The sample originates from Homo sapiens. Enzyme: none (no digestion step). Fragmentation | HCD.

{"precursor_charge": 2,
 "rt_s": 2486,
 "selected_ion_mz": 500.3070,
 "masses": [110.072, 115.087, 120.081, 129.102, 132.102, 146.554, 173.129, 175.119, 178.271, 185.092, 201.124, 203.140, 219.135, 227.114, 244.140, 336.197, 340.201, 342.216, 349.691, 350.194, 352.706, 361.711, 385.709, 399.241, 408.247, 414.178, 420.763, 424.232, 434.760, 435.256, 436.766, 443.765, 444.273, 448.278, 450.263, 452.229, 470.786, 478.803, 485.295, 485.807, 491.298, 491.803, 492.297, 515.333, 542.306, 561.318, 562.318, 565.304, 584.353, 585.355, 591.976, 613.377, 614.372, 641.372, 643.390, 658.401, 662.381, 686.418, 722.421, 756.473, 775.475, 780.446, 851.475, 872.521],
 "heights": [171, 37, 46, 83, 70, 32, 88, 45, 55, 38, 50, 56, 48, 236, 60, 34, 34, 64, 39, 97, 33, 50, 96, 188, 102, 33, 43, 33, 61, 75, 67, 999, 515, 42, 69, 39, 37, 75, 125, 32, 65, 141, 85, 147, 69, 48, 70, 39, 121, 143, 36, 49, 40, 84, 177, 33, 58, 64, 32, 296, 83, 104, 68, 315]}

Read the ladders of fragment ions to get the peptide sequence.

Precursor record: m/z 500.3070 | charge 2+ | neutral mass 998.599 Da.

y series from the C-terminal end, starting value H2O + H+ (19.018):
y1 132.102: +113.084 = L/I
y2 203.140: +71.038 = A
y(n) 515.333: +312.193 = perhaps R + R
y(n) 643.390: +128.057 = Q
y(n) 756.473: +113.083 = L/I
End of the y ladder to MH+: 243.13 = possibly D + K, or R + S (order not shown)

b series, reading in from the N-terminus, initial value a proton (1.007):
b2 244.140: +243.133 = possibly D + K, or R + S (order not shown)
b(n) 542.306: +298.166 = an open gap
b(n) 641.372: +99.066 = V
Last b ion to MH+ minus water: 340.22 = an open gap

From b 542.306, y 515.333 and the neutral mass: 57.02 = G
From b 641.372, y 203.140 and the neutral mass: 156.10 = R

Partial sequence: <243.133>LQGVRAL. Leu and Ile weigh the same, so both are written L.

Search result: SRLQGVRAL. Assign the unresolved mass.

The gap of 243.133 is SR, calculated 243.133.
Peptide mass: 998.599 Da (calculated).

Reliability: 99%
Peak identities: 756.473 is y7, 227.114 is b2-NH3, 399.241 is b7(2+), 643.390 is y6, 515.333 is y5, 780.446 is b7-NH3, 641.372 is b6, 132.102 is y1, 542.306 is b5, 491.298 is precursor-H2O(2+), 342.216 is y3-NH3, 434.760 is b8(2+), 244.140 is b2, 203.140 is y2, 613.377 is a6, 448.278 is y8-NH3(2+), 340.201 is b3-NH3